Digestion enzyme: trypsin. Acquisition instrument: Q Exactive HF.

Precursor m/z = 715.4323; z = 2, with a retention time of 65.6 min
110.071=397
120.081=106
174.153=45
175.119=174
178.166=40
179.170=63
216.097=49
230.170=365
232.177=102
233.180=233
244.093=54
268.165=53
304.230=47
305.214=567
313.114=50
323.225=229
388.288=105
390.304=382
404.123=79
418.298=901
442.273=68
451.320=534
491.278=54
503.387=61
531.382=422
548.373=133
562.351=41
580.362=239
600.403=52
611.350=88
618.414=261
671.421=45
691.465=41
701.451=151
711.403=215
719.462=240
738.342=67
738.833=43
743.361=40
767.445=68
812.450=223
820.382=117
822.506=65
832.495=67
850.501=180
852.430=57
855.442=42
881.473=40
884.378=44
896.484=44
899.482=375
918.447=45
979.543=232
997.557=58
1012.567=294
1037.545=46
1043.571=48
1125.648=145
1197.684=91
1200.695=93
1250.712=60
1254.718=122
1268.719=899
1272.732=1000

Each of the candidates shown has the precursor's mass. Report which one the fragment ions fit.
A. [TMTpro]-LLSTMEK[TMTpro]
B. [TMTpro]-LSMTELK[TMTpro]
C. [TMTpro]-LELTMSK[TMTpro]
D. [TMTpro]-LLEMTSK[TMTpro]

The answer is A. The counts of b and y ions that match are 12 for A, 4 for B, 5 for C and 6 for D.

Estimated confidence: very high
Fragment ions:
b1	418.298
intact tag	305.214
y1	451.320
b2	531.382
a1	390.304
y5	899.482
y6	1012.567
b3	618.414
b4	719.462
y2	580.362
b6	979.543
y4	812.450
y3	711.403
b5	850.501
b4-18	701.451
b5-18	832.495
a5	822.506
a2	503.387
b3-18	600.403
y2-18	562.351
a4	691.465
y5-18	881.473